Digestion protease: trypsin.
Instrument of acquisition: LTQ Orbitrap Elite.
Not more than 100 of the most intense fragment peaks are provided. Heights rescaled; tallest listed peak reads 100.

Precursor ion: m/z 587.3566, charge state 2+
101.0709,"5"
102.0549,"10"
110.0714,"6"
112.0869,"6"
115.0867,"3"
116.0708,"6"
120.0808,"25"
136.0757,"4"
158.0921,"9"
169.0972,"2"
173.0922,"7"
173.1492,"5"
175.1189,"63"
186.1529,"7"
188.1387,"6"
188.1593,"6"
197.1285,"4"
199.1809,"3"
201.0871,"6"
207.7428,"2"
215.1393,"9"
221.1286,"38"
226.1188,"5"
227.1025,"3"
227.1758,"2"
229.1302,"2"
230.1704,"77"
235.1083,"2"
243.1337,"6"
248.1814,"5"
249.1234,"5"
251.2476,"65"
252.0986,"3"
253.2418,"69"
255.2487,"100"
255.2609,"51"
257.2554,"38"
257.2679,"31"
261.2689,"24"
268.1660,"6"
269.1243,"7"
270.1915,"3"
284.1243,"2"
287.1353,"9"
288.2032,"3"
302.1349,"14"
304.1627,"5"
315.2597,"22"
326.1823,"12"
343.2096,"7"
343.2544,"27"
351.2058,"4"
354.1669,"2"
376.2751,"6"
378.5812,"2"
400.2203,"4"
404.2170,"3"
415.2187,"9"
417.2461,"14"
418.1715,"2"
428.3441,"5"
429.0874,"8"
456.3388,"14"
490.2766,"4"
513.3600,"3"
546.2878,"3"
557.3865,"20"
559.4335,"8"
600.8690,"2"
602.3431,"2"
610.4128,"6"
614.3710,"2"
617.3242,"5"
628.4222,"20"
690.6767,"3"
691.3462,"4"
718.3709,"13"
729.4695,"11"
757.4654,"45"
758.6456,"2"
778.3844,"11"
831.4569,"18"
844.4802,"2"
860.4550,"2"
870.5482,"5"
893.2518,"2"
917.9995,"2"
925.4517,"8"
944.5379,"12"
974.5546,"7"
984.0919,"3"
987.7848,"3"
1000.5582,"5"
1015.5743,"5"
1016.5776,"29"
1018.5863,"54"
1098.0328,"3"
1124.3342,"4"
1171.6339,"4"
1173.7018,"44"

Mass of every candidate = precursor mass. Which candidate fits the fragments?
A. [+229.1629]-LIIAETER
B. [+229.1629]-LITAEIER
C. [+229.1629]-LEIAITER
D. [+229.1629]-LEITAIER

B, sequence [+229.1629]-LITAEIER. Match counts for b and y ions: 7 for A, 13 for B, 5 for C and 7 for D.

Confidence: 99%
Peak annotations:
175.1189  y1
304.1627  y2
417.2461  y3
546.2878  y4
617.3242  y5
718.3709  y6
831.4569  y7
343.2544  b1
456.3388  b2
557.3865  b3
628.4222  b4
757.4654  b5
870.5482  b6
158.0921  y1-NH3
287.1353  y2-NH3
400.2203  y3-NH3
610.4128  b4-H2O
315.2597  a1
428.3441  a2
729.4695  a5
1173.7018  precursor
284.1243  TAE-H2O internal
302.1349  TAE internal
415.2187  ITAE internal
102.0549  imm. E
112.0869  imm. R-NH3
230.1704  cleaved tag